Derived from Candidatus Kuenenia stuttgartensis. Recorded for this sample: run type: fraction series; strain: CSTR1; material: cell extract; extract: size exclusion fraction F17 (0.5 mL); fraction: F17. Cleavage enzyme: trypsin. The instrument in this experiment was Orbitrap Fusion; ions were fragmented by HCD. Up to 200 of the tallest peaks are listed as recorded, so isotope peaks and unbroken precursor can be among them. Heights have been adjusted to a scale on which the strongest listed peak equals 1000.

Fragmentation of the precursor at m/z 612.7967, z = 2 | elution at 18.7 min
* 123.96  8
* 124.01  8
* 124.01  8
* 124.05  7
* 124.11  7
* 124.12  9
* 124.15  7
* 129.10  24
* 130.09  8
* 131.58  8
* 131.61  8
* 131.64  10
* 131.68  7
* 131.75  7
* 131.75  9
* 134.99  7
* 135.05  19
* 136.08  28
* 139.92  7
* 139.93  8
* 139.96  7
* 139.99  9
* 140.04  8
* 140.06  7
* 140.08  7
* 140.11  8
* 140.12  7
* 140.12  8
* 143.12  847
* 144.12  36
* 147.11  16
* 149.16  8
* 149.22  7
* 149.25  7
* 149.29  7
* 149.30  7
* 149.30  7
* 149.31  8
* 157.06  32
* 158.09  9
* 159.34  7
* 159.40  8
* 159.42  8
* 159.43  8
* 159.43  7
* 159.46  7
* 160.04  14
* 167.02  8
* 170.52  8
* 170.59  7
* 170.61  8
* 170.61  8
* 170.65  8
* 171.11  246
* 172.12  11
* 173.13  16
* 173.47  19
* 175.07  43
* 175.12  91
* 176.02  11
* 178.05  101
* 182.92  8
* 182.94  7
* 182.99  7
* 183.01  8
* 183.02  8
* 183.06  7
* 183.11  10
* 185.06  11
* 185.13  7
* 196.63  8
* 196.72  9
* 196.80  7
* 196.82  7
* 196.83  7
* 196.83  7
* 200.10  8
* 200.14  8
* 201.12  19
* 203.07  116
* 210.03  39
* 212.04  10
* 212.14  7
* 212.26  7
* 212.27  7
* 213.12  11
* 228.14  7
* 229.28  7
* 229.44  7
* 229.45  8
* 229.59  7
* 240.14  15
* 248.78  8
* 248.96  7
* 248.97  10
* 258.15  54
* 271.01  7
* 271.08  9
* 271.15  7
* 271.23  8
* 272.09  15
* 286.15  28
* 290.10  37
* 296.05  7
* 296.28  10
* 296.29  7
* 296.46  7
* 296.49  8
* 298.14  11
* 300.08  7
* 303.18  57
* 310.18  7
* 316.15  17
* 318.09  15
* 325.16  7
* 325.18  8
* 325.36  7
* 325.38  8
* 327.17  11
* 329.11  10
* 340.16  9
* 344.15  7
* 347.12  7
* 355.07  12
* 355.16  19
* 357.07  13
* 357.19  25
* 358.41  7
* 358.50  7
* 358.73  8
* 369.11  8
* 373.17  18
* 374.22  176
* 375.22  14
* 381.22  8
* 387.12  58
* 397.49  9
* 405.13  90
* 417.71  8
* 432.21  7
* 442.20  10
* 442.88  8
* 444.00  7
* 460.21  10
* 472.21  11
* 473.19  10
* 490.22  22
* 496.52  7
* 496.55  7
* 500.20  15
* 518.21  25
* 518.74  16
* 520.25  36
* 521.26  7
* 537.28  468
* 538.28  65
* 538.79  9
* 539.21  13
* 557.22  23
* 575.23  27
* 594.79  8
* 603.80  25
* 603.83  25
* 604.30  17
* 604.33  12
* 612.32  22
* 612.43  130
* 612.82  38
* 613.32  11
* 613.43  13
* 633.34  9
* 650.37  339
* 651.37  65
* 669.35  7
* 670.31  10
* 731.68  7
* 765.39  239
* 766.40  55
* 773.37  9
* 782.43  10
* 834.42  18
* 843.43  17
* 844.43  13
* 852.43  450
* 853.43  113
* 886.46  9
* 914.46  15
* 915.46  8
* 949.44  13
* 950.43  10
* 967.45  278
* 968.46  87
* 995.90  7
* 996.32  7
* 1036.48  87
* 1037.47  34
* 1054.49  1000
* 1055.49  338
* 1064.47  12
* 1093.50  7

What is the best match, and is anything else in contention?
GISDSDIYAQR [almost certain, 99%]

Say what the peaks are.
mz,ion
1054.49,y9
143.12,a2
537.28,y4
852.43,y7
650.37,y5
1055.49,y9 13C
967.45,y8
171.11,b2
765.39,y6
374.22,y3
203.07,internal SD
853.43,y7 13C
175.12,y1
405.13,internal SDSD
1036.48,y9-H2O
968.46,y8 13C
651.37,y5 13C
538.28,y4 13C
303.18,y2
766.40,y6 13C
258.15,b3
175.07,internal SD-CO
290.10,internal SDS
144.12,a2 13C
520.25,y4-NH3
1037.47,y9-H2O 13C
136.08,immonium Y
286.15,y2-NH3
575.23,b6
603.80,precursor-H2O^2
357.19,y3-NH3
557.22,b6-H2O
201.12,internal IS
355.16,b4-H2O
373.17,b4
834.42,y7-H2O
604.30,precursor-H2O^2 13C
316.15,internal ISD
173.13,internal IS-CO
518.74,y9-H2O^2
318.09,internal DSD
272.09,internal SDS-H2O
240.14,b3-H2O
375.22,y3 13C
949.44,y8-H2O
185.06,internal SD-H2O
298.14,internal ISD-H2O
172.12,b2 13C
670.31,b7-H2O
183.11,internal IS-H2O
950.43,y8-NH3
460.21,b5
442.20,b5-H2O
158.09,y1-NH3
633.34,y5-NH3
200.10,internal AQ
417.71,y7-H2O^2
300.08,internal DSD-H2O
432.21,a5
521.26,y4-NH3 13C